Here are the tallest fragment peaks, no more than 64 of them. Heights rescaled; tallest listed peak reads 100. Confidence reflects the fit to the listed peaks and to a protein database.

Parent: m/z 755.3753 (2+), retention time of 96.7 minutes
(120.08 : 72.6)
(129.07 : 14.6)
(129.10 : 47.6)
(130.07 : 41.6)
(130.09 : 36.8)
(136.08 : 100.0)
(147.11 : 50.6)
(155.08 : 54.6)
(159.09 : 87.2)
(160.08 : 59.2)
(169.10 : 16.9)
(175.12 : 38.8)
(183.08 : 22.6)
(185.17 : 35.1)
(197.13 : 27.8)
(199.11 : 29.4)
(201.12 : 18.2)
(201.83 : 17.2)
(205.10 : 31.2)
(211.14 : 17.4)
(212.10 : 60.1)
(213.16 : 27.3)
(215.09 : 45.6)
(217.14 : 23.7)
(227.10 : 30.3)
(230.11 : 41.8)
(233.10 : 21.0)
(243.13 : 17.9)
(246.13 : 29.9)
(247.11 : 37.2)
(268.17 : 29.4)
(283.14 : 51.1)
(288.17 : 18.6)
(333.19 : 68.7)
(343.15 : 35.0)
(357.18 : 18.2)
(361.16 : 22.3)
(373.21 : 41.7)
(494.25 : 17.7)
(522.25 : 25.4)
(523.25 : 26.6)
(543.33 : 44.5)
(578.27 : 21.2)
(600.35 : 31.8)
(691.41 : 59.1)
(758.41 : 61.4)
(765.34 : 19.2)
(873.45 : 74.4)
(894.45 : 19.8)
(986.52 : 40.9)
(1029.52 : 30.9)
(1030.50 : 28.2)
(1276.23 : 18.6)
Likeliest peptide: MTQYIDGTGPLWK (confident, 99%)
PTMs: none; Chemical formula: C69H104N16O20S; Calculated mass: 1508.7334 Da; Mass error: +1.8 ppm; Backbone bonds with an ion: 9 of 12; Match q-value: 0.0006; Source protein: Carbon starvation protein (cstA, B4EU80); Location: 312-324; Species: Proteus mirabilis; Specificity: one end was not made by the enzyme
Marked peaks:
y(1)-H2O: 129.10
y(1)-NH3: 130.09
immonium Y: 136.08
y(1): 147.11
immonium W: 159.09
a(2): 205.10
b(2)-H2O: 215.09
b(2): 233.10
int(GPL): 268.17
y(2): 333.19
b(3)-H2O: 343.15
b(3): 361.16
y(4): 543.33
y(5): 600.35
y(7): 758.41
y(8): 873.45
y(9): 986.52

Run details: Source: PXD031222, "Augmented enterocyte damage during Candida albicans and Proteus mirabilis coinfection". Organisms in this study: Candida albicans and Proteus mirabilis HI4320. The sample: strain: HI4320; medium: KBM cell culture medium; treatment: none (unconditioned medium); time: 5 h. Cleavage enzyme: trypsin. The mass spectrometer was Q Exactive HF.